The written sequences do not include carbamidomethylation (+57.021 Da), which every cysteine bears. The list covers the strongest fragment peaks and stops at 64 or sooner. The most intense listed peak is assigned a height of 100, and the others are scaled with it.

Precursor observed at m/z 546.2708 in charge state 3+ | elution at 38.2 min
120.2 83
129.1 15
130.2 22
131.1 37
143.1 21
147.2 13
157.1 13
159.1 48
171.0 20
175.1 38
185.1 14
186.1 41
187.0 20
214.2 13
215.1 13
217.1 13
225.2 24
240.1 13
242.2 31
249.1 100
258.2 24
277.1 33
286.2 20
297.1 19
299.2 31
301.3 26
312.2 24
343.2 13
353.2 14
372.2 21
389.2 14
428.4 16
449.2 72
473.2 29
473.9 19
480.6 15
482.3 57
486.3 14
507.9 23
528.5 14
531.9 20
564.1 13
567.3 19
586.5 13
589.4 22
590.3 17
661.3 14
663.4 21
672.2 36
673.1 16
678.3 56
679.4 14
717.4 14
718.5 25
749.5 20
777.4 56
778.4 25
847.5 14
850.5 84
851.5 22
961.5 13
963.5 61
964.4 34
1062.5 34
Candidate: FEQGIVWVNDHHR
Estimated probability: 99%
Modifications: none | Formula: C74H105N23O20 | Theoretical neutral mass: 1635.7906 Da | Mass error: -0.0 ppm | Share of listed intensity explained: 50% | Backbone bonds with an ion: 9 of 12 | Organism: Mycolicibacterium smegmatis
Matched peaks: 249.1: a2 | 120.2: F immonium | 449.2: y3 | 963.5: y7 | 482.3: y7²⁺ | 777.4: y6 | 678.3: y5 | 159.1: W immonium | 175.1: y1 | 1062.5: y8 | 964.4: y7+i | 277.1: b2 | 778.4: y6+i | 225.2: y3²⁺ | 312.2: y2 | 663.4: b11²⁺ | 531.9: y8²⁺ | 480.6: b8²⁺ | 679.4: y5+i | 389.2: y6²⁺ | 528.5: b9-H2O²⁺ | 661.3: y5-NH3 | 564.1: y4 | 157.1: y1-H2O or y2²⁺

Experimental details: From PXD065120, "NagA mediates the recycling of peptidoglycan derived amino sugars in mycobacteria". The sample analysed here came from Mycolicibacterium smegmatis. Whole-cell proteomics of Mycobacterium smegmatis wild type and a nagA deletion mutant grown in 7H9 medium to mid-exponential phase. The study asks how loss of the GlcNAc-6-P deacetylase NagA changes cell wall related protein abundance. Conditions of this sample: material: whole cells; medium: Middlebrook 7H9; time: mid-exponential phase (OD600 0.8); genotype: wild type. For digestion, trypsin was used. The instrument used was Orbitrap Fusion. Fragment tolerance: 0.5 m/z.